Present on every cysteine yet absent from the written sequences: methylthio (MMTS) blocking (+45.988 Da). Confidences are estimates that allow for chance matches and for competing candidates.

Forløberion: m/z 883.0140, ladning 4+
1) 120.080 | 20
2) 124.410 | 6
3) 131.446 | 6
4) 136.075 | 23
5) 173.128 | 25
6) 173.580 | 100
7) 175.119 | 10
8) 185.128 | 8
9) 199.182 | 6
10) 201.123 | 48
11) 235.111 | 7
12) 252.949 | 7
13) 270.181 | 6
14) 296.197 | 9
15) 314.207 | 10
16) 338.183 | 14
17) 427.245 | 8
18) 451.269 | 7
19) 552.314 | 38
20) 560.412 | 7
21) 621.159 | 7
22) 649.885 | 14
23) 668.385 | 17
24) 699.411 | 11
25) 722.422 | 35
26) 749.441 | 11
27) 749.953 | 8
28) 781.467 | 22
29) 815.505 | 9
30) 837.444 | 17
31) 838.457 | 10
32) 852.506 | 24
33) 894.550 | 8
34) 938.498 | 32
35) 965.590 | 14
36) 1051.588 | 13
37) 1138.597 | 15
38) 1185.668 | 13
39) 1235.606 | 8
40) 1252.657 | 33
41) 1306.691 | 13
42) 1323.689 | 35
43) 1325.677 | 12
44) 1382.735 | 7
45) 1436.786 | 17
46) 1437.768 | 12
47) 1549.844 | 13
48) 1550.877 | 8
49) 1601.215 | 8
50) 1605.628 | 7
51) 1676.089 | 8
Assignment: SIIPVVMAGIIAIYGLVVAVLIANSLTDGITLYR (0.90)
Explained intensity: 52%
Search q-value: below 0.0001
Taxon: Mus musculus
Neutral mass: 3528.027 Da
Order not fixed by the main ion series: S1-I2, P4-V20, G29-I30
Marked peaks:
1) 120.080 | 20 [n/a]
2) 124.410 | 6 [n/a]
3) 131.446 | 6 [n/a]
4) 136.075 | 23 [imm. Y]
5) 173.128 | 25 [a2]
6) 173.580 | 100 [n/a]
7) 175.119 | 10 [y1]
8) 185.128 | 8 [int IA]
9) 199.182 | 6 [n/a]
10) 201.123 | 48 [b2]
11) 235.111 | 7 [n/a]
12) 252.949 | 7 [n/a]
13) 270.181 | 6 [int GLV]
14) 296.197 | 9 [b3-H2O]
15) 314.207 | 10 [b3]
16) 338.183 | 14 [y2]
17) 427.245 | 8 [n/a]
18) 451.269 | 7 [y3]
19) 552.314 | 38 [y4]
20) 560.412 | 7 [n/a]
21) 621.159 | 7 [n/a]
22) 649.885 | 14 [n/a]
23) 668.385 | 17 [n/a]
24) 699.411 | 11 [n/a]
25) 722.422 | 35 [y6]
26) 749.441 | 11 [n/a]
27) 749.953 | 8 [n/a]
28) 781.467 | 22 [n/a]
29) 815.505 | 9 [n/a]
30) 837.444 | 17 [y7]
31) 838.457 | 10 [n/a]
32) 852.506 | 24 [n/a]
33) 894.550 | 8 [n/a]
34) 938.498 | 32 [y8]
35) 965.590 | 14 [n/a]
36) 1051.588 | 13 [y9]
37) 1138.597 | 15 [y10]
38) 1185.668 | 13 [n/a]
39) 1235.606 | 8 [y11-NH3]
40) 1252.657 | 33 [y11]
41) 1306.691 | 13 [n/a]
42) 1323.689 | 35 [y12]
43) 1325.677 | 12 [n/a]
44) 1382.735 | 7 [n/a]
45) 1436.786 | 17 [y13]
46) 1437.768 | 12 [n/a]
47) 1549.844 | 13 [y14]
48) 1550.877 | 8 [y30-H2O(2+)]
49) 1601.215 | 8 [n/a]
50) 1605.628 | 7 [n/a]
51) 1676.089 | 8 [n/a]

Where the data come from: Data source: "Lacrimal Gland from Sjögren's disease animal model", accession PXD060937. Taxon: Mus musculus. The study compares the lacrimal gland proteome of a mouse model of Sjögren's disease and aqueous-deficient dry eye with wild-type control mice. Lacrimal glands from 38-week-old male NOD-derived NOR/LtJ mice and age- and sex-matched BALB/c controls were analysed by label-free quantitative proteomics. Recorded for this sample: material: lacrimal gland; strain: NOR/LtJ (NOD-derived); health: Sjögren's disease model (dry eye); time: 38 weeks of age; extract: urea lysate, S-Trap tryptic digest. The enzyme used for digestion was trypsin. Fragmentation: HCD; instrument: Orbitrap Fusion ETD.